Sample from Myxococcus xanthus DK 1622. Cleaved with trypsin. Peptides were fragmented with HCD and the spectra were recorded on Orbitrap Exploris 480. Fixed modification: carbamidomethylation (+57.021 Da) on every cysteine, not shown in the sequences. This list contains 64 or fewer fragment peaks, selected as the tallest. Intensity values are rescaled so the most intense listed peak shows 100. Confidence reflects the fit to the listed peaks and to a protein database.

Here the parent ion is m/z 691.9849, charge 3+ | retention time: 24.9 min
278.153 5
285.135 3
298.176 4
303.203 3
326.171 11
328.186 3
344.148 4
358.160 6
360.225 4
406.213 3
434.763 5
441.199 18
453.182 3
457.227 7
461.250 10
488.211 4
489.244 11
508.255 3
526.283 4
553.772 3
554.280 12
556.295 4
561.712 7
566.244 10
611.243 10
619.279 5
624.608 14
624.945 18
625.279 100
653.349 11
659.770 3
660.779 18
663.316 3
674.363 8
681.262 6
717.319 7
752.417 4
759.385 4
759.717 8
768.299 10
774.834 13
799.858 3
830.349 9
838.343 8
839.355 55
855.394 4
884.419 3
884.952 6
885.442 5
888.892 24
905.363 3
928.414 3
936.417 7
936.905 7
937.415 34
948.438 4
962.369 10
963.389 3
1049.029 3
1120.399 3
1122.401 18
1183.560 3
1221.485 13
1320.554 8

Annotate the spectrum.
625.28 (y17+++); 839.36 (y15++); 937.42 (y17++); 888.89 (y16++); 1122.40 (y10); 441.20 (internal PVED); 660.78 (y12++); 774.83 (y14++); 1221.49 (y11); 554.28 (internal PVEDI); 326.17 (internal PVE); 653.35 (internal PVEDIV); 566.24 (y5); 768.30 (y7); 611.24 (y11++); 962.37 (y9); 830.35 (y15-H2O++); 1320.55 (y12); 457.23 (internal VEDI); 717.32 (y13++); 561.71 (y10++); 358.16 (internal EDI); 681.26 (y6); 278.15 (y2); 298.18 (b3); 344.15 (internal VED); 526.28 (b5); 905.36 (y8); 928.41 (y17-H2O++); 453.18 (y8++); 328.19 (internal DIV); 406.21 (y4)

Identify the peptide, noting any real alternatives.
SLPVEDIVVCGHSN(deam)CGAMK
ID confidence: 0.99
Could also be: -